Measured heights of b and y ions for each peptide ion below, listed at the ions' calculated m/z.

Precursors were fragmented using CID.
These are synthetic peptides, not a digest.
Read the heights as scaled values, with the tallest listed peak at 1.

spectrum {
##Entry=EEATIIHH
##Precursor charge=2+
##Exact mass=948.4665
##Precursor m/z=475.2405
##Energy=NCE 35
m/z=156.077, I=0.143 y1
m/z=259.092, I=0.143 b2
m/z=293.136, I=0.143 y2
m/z=346.198, I=0.286 y6++
m/z=406.220, I=1.000 y3
m/z=519.304, I=0.714 y4
m/z=620.352, I=0.286 y5
m/z=691.389, I=0.571 y6
}

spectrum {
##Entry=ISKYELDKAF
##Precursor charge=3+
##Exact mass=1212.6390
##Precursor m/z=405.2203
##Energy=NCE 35
m/z=297.168, I=0.010 y5++
m/z=480.245, I=0.030 y4
m/z=507.269, I=0.110 y8++
m/z=550.785, I=1.000 y9++
m/z=593.329, I=0.020 y5
m/z=621.324, I=0.010 b5
m/z=885.435, I=0.010 y7
}

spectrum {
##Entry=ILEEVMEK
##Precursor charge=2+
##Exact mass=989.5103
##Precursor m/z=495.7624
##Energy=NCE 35
m/z=227.175, I=0.220 b2
m/z=276.155, I=0.020 y2
m/z=356.218, I=0.030 b3
m/z=407.196, I=0.040 y3
m/z=439.220, I=0.030 y7++
m/z=485.261, I=0.020 b4
m/z=506.264, I=0.030 y4
m/z=584.329, I=0.020 b5
m/z=635.307, I=0.110 y5
m/z=715.370, I=0.020 b6
m/z=764.349, I=1.000 y6
m/z=844.412, I=0.030 b7
m/z=877.434, I=0.120 y7
}

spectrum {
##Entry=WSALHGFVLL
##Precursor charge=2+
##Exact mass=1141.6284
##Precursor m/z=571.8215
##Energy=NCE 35
m/z=245.186, I=0.220 y2
m/z=274.119, I=0.020 b2
m/z=326.664, I=0.020 b6++
m/z=344.254, I=0.050 y3
m/z=345.156, I=0.010 b3
m/z=399.747, I=0.020 y7++
m/z=449.732, I=0.130 b8++
m/z=458.240, I=0.030 b4
m/z=478.782, I=0.020 y9++
m/z=491.323, I=0.020 y4
m/z=506.274, I=1.000 b9++
m/z=548.344, I=0.100 y5
m/z=595.299, I=0.080 b5
m/z=652.320, I=0.020 b6
m/z=685.403, I=0.060 y6
m/z=798.487, I=0.040 y7
m/z=799.389, I=0.220 b7
m/z=869.524, I=0.100 y8
m/z=898.457, I=0.720 b8
m/z=956.556, I=0.030 y9
m/z=1011.541, I=0.320 b9
}

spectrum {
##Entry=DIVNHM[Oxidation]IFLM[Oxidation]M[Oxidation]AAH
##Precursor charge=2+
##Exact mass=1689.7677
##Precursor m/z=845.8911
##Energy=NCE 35
m/z=298.151, I=0.070 y3
m/z=328.187, I=0.040 b3
m/z=420.208, I=0.030 b7++
m/z=442.230, I=0.040 b4
m/z=445.186, I=0.180 y4
m/z=493.742, I=0.010 b8++
m/z=550.284, I=0.040 b9++
m/z=556.750, I=0.040 y9++
m/z=579.289, I=0.410 b5
m/z=592.222, I=0.420 y5
m/z=623.802, I=0.070 b10++
m/z=625.280, I=0.450 y10++
m/z=682.301, I=0.730 y11++
m/z=697.319, I=0.160 b11++
m/z=705.306, I=0.450 y6
m/z=726.324, I=0.520 b6
m/z=731.836, I=0.610 y12++
m/z=732.838, I=0.170 b12++
m/z=768.356, I=0.180 b13++
m/z=788.378, I=1.000 y13++
m/z=852.374, I=0.460 y7
m/z=965.458, I=0.510 y8
m/z=986.476, I=0.530 b8
m/z=1099.560, I=0.550 b9
m/z=1112.494, I=0.450 y9
m/z=1246.596, I=0.280 b10
m/z=1249.553, I=0.200 y10
m/z=1363.596, I=0.120 y11
m/z=1393.631, I=0.100 b11
m/z=1464.668, I=0.200 b12
m/z=1535.706, I=0.870 b13
}

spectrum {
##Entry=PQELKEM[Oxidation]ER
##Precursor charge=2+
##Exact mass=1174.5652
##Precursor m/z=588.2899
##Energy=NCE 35
m/z=175.119, I=0.026 y1
m/z=226.119, I=0.179 b2
m/z=304.162, I=0.026 y2
m/z=354.671, I=0.026 y5++
m/z=355.161, I=0.179 b3
m/z=436.713, I=0.026 b7++
m/z=451.197, I=0.077 y3
m/z=468.245, I=0.154 b4
m/z=539.763, I=0.205 y8++
m/z=580.240, I=1.000 y4
m/z=596.340, I=0.026 b5
m/z=708.334, I=0.256 y5
m/z=821.419, I=0.231 y6
m/z=950.461, I=0.333 y7
m/z=1001.461, I=0.051 b8
}

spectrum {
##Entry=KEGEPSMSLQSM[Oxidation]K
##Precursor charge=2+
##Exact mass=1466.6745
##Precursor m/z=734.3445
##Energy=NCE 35
m/z=258.145, I=0.060 b2
m/z=381.180, I=0.040 y3
m/z=444.209, I=0.120 b4
m/z=509.239, I=0.060 y4
m/z=512.744, I=0.060 y9++
m/z=544.258, I=0.040 b10++
m/z=577.265, I=0.060 y10++
m/z=587.774, I=0.080 b11++
m/z=622.323, I=0.040 y5
m/z=628.294, I=0.060 b6
m/z=661.292, I=0.040 b12++
m/z=670.297, I=1.000 y12++
m/z=709.355, I=0.100 y6
m/z=759.334, I=0.040 b7
m/z=840.395, I=0.040 y7
m/z=846.366, I=0.040 b8
m/z=959.450, I=0.060 b9
m/z=1024.480, I=0.440 y9
m/z=1087.509, I=0.100 b10
m/z=1153.523, I=0.020 y10
m/z=1174.541, I=0.080 b11
m/z=1210.544, I=0.140 y11
m/z=1321.576, I=0.080 b12
m/z=1339.587, I=0.080 y12
}

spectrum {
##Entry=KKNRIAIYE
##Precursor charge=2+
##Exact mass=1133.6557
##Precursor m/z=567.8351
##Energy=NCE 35
m/z=257.197, I=0.010 b2
m/z=311.124, I=0.320 y2
m/z=356.235, I=0.040 b6++
m/z=371.240, I=0.010 b3
m/z=412.777, I=0.320 b7++
m/z=424.208, I=0.040 y3
m/z=439.740, I=0.010 y7++
m/z=494.309, I=1.000 b8++
m/z=495.245, I=0.460 y4
m/z=503.788, I=0.410 y8++
m/z=527.341, I=0.080 b4
m/z=608.329, I=0.010 y5
m/z=640.425, I=0.060 b5
m/z=711.462, I=0.180 b6
m/z=764.430, I=0.060 y6
m/z=824.547, I=0.480 b7
m/z=878.473, I=0.210 y7
m/z=987.610, I=0.120 b8
m/z=1006.568, I=0.200 y8
}

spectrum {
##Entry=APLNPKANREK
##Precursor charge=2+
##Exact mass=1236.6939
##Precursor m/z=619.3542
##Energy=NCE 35
m/z=282.181, I=0.018 b3
m/z=396.224, I=0.286 b4
m/z=421.746, I=0.125 y7++
m/z=432.257, I=0.036 y3
m/z=478.767, I=0.411 y8++
m/z=481.780, I=0.054 b9++
m/z=493.277, I=0.018 b5
m/z=535.309, I=0.232 y9++
m/z=546.299, I=0.447 y4
m/z=583.836, I=0.447 y10++
m/z=692.409, I=0.036 b7
m/z=745.432, I=0.089 y6
m/z=806.452, I=0.036 b8
m/z=842.484, I=1.000 y7
m/z=956.527, I=0.303 y8
m/z=962.553, I=0.036 b9
m/z=1069.611, I=0.054 y9
m/z=1091.596, I=0.071 b10
}

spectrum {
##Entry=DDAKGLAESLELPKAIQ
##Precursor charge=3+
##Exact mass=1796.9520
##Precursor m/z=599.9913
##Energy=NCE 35
m/z=444.209, I=0.010 b9++
m/z=487.215, I=0.020 b5
m/z=500.751, I=0.070 b10++
m/z=556.345, I=0.140 y5
m/z=564.319, I=0.010 y10++
m/z=565.272, I=0.210 b11++
m/z=621.814, I=0.270 b12++
m/z=669.429, I=0.030 y6
m/z=670.341, I=0.020 b13++
m/z=671.336, I=0.020 b7
m/z=684.890, I=0.020 y13++
m/z=734.388, I=0.030 b14++
m/z=769.907, I=0.410 b15++
m/z=784.456, I=0.020 y15++
m/z=798.472, I=0.050 y7
m/z=800.378, I=0.030 b8
m/z=826.449, I=1.000 b16++
m/z=887.411, I=0.020 b9
m/z=1000.495, I=0.020 b10
m/z=1129.537, I=0.030 b11
}

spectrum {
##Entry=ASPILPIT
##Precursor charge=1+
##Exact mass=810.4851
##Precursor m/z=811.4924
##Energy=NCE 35
m/z=330.202, I=0.040 y3
m/z=369.213, I=0.050 b4
m/z=443.286, I=0.340 y4
m/z=482.297, I=0.150 b5
m/z=556.370, I=0.010 y5
m/z=579.350, I=0.230 b6
m/z=653.423, I=0.050 y6
m/z=692.434, I=1.000 b7
m/z=740.455, I=0.030 y7
}

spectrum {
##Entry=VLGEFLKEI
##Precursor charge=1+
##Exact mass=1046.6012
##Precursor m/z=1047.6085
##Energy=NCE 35
m/z=389.239, I=0.120 y3
m/z=399.224, I=0.020 b4
m/z=502.324, I=0.050 y4
m/z=546.292, I=0.180 b5
m/z=649.392, I=0.080 y5
m/z=659.376, I=0.340 b6
m/z=778.435, I=0.020 y6
m/z=787.471, I=0.220 b7
m/z=835.456, I=0.110 y7
m/z=916.514, I=1.000 b8
m/z=948.540, I=0.020 y8
}